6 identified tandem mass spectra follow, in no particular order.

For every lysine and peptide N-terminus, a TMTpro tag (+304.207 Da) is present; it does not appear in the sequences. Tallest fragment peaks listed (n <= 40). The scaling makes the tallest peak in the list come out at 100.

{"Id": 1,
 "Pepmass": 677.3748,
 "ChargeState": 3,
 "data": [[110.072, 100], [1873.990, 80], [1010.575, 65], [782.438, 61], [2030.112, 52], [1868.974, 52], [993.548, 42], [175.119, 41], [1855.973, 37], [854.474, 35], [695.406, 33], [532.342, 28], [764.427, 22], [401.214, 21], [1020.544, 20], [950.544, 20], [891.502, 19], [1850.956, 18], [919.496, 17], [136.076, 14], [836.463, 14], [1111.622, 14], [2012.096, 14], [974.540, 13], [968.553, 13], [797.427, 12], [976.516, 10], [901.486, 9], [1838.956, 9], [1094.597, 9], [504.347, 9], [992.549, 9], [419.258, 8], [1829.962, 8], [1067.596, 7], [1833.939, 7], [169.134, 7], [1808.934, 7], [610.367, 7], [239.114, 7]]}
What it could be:
1. GGIYSHTPVSLGRPER, probability 0.99
Explained intensity: 64%; Bonds covered: 8 of 15; Source protein: Tubulointerstitial nephritis antigen-like (TINAGL1, Q9GZM7); Taxon: Homo sapiens; Neutral mass: 2029.103 Da
Interpreted peaks: 110.072 = immonium H, 136.076 = immonium Y, 175.119 = y(1), 239.114 = int. HT, 401.214 = y(3), 419.258 = b(2), 504.347 = a(3), 532.342 = b(3), 610.367 = int. PVSLGR, 695.406 = b(4), 764.427 = b(5)-H2O, 782.438 = b(5), 797.427 = y(7)-NH3, 891.502 = a(6), 901.486 = b(6)-H2O, 919.496 = b(6), 992.549 = a(7), 993.548 = y(9)-NH3, 1010.575 = y(9), 1020.544 = b(7), 1094.597 = y(10)-NH3, 1111.622 = y(10), 2030.112 = precursor

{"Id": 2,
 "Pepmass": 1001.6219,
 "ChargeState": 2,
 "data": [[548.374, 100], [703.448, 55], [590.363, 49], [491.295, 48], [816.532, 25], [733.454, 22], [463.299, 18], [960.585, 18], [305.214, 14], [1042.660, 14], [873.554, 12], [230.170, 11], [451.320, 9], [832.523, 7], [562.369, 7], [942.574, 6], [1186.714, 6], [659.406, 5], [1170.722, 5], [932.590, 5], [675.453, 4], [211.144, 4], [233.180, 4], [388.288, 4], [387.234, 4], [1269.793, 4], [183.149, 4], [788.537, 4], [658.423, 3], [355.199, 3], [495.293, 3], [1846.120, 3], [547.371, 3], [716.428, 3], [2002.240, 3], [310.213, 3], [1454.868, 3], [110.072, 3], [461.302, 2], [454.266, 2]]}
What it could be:
1. WVLIGSPLVGQPK, probability 0.99
Explained intensity: 93%; Bonds covered: 10 of 12; Source protein: Integrin alpha-1 (ITGA1, P56199); Taxon: Homo sapiens; Neutral mass: 2001.229 Da
Interpreted peaks: 183.149 = int. PL-CO, 211.144 = int. PL, 305.214 = intact tag, 310.213 = int. PLV, 355.199 = int. IGSP, 451.320 = y(1), 463.299 = a(1), 491.295 = b(1), 495.293 = int. PLVGQ, 548.374 = y(2), 562.369 = a(2), 590.363 = b(2), 658.423 = y(3)-H2O, 659.406 = y(3)-NH3, 675.453 = a(3), 703.448 = b(3), 716.428 = y(4)-NH3, 733.454 = y(4), 788.537 = a(4), 816.532 = b(4), 832.523 = y(5), 873.554 = b(5), 932.590 = a(6), 942.574 = b(6)-H2O, 960.585 = b(6), 1042.660 = y(7), 1170.722 = b(8), 1186.714 = y(9), 1269.793 = b(9), 1454.868 = b(11), 2002.240 = precursor

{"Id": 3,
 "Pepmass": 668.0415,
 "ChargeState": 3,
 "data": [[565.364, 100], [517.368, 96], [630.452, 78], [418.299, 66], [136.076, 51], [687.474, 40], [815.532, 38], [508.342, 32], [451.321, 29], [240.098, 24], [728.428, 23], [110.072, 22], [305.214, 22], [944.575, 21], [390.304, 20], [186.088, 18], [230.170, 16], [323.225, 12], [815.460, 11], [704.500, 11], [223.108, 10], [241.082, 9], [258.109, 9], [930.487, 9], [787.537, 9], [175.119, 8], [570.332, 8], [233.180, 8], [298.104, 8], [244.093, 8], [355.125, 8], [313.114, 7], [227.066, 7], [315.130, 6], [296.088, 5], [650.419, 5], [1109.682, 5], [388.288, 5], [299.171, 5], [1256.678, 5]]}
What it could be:
1. IVLGQEQDSYGGK, probability 0.99
Explained intensity: 82%; Bonds covered: 12 of 12; Source protein: Serum amyloid P-component (APCS, P02743); Taxon: Homo sapiens; Neutral mass: 2001.103 Da
Interpreted peaks: 136.076 = immonium Y, 186.088 = int. GQ, 240.098 = int. QE-H2O, 244.093 = int. QD, 258.109 = int. QE, 299.171 = int. LGQ, 305.214 = intact tag, 315.130 = int. GQE, 390.304 = a(1), 418.299 = b(1), 451.321 = y(1), 508.342 = y(2), 517.368 = b(2), 565.364 = y(3), 630.452 = b(3), 687.474 = b(4), 728.428 = y(4), 787.537 = a(5), 815.460 = y(5), 815.532 = b(5), 930.487 = y(6), 944.575 = b(6), 1256.678 = b(9)-H2O

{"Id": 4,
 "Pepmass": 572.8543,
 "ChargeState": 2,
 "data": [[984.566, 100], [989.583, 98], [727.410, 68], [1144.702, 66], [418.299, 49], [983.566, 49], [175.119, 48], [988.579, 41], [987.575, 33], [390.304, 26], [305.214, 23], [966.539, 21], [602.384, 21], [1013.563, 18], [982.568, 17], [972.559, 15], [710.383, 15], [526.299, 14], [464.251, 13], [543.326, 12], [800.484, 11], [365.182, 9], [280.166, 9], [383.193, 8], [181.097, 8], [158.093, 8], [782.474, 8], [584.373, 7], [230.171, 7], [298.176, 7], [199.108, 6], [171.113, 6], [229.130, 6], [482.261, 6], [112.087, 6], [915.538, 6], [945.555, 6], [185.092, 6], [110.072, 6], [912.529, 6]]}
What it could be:
1. LPSPTVAR, probability 0.95
Explained intensity: 47%; Bonds covered: 4 of 7; Source protein: Supervillin (SVIL, O95425); Taxon: Homo sapiens; Neutral mass: 1143.694 Da
Interpreted peaks: 112.087 = immonium R-NH3, 158.093 = y(1)-NH3, 175.119 = y(1), 229.130 = y(2)-NH3, 280.166 = int. PTV-H2O, 298.176 = int. PTV, 305.214 = intact tag, 383.193 = int. PSPT, 390.304 = a(1), 418.299 = b(1), 482.261 = int. PSPTV, 526.299 = y(5)-NH3, 543.326 = y(5), 584.373 = b(3)-H2O, 602.384 = b(3), 710.383 = y(7)-NH3, 727.410 = y(7), 782.474 = b(5)-H2O, 800.484 = b(5), 1144.702 = precursor

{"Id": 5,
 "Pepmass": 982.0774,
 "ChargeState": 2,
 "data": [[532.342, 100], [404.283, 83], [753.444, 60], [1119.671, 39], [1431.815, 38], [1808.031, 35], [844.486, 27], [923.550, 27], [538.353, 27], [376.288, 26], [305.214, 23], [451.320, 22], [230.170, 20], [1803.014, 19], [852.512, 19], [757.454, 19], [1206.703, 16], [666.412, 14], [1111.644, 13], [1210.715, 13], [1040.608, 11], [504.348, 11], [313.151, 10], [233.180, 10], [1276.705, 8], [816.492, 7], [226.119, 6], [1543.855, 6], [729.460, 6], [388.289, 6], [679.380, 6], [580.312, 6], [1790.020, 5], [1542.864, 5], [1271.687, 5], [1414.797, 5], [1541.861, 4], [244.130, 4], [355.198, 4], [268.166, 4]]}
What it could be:
1. NLPQSVIENVGGK, probability 0.90
Explained intensity: 42%; Bonds covered: 4 of 12; Source protein: Poly(A) polymerase alpha (PAPOLA, P51003); Taxon: Homo sapiens; Neutral mass: 1962.140 Da
Interpreted peaks: 305.214 = intact tag, 313.151 = int. PQS, 451.320 = y(1), 504.348 = a(2), 532.342 = b(2), 729.460 = a(4), 757.454 = b(4), 816.492 = a(5), 844.486 = b(5), 1119.671 = y(8), 1206.703 = y(9), 1414.797 = y(11)-NH3, 1431.815 = y(11)

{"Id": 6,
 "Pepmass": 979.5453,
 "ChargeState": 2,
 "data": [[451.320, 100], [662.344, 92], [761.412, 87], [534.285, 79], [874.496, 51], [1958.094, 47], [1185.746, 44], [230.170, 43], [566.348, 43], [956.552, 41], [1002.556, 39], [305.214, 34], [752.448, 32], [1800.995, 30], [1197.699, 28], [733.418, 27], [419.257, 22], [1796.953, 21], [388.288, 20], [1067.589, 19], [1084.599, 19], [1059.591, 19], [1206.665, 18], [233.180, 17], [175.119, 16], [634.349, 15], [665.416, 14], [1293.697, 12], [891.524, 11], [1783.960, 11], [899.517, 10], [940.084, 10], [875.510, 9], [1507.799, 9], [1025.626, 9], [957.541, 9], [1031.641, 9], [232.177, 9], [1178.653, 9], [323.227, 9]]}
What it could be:
1. NDQVLQGFSVDK, probability 0.99
Explained intensity: 62%; Bonds covered: 11 of 11; Source protein: E3 ubiquitin-protein ligase UBR3 (UBR3, Q6ZT12); Taxon: Homo sapiens; Neutral mass: 1957.076 Da
Interpreted peaks: 305.214 = intact tag, 419.257 = b(1), 451.320 = y(1), 534.285 = b(2), 566.348 = y(2), 634.349 = a(3), 662.344 = b(3), 665.416 = y(3), 733.418 = a(4), 752.448 = y(4), 761.412 = b(4), 874.496 = b(5), 899.517 = y(5), 1002.556 = b(6), 1084.599 = y(7), 1958.094 = precursor

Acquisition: In terms of species, the sample is from Homo sapiens. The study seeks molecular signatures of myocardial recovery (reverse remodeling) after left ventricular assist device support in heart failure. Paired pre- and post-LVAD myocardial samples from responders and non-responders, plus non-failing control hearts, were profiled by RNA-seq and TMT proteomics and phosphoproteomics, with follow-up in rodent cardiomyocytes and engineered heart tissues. Heart tissue reduced/alkylated (TCEP, chloroacetamide), SP3 Lys-C/trypsin digestion, TiO2 then Fe-NTA phosphopeptide enrichment, TMTpro labelling, high-pH reversed-phase fractionation into 12 fractions, nanoLC C18 on Q Exactive HF-X, DDA top15 HCD. Digestion of the proteins employed trypsin. The instrument was Q Exactive HF-X. The software merged each recognised isotope cluster into one peak at charge 1.